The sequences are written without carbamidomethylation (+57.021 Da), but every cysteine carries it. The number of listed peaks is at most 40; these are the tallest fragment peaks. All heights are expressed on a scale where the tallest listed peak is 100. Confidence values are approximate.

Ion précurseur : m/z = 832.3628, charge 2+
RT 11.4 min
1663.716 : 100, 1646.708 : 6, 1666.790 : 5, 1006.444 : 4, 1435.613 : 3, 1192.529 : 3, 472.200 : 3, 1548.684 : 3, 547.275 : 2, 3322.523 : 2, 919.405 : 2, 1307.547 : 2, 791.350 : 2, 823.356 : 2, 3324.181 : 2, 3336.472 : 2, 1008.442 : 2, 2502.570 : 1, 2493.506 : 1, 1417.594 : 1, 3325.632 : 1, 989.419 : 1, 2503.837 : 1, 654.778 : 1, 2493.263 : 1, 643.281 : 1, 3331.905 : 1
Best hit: DLQDWSQEDERDK
Confidence in the match: very strong, 99%
PTMs: none
Formula: C68H102N20O29
Backbone bonds with an ion: 8 of 12
Protein: Succinate--CoA ligase [ADP-forming] subunit beta, mitochondrial (Sucla2, Q9Z2I9)
Protein positions: 290-302
Measured neutral mass: 1662.711 Da
Order not fixed by the main ion series: E8-D9, E10-K13
Marked peaks:
* 1663.716 = parent
* 1006.444 = y8
* 1435.613 = y11
* 1192.529 = y9
* 472.200 = b4
* 1548.684 = y12
* 547.275 = y4
* 919.405 = y7
* 1307.547 = y10
* 791.350 = y6
* 823.356 = parent-18(2+)
* 1417.594 = y11-18
* 989.419 = y8-17

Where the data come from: Material from Mus musculus was analysed. The study asks how loss of LRRC23, a protein needed to stabilise the sperm axoneme, changes the sperm proteome. Whole sperm from Lrrc23 wild-type and knockout mice were compared by label-free proteomics, one run per genotype. Sample conditions: material: sperm; genotype: wild type; extract: urea lysate, trypsin digest. Protein digestion was performed with trypsin. Instrument: timsTOF Pro.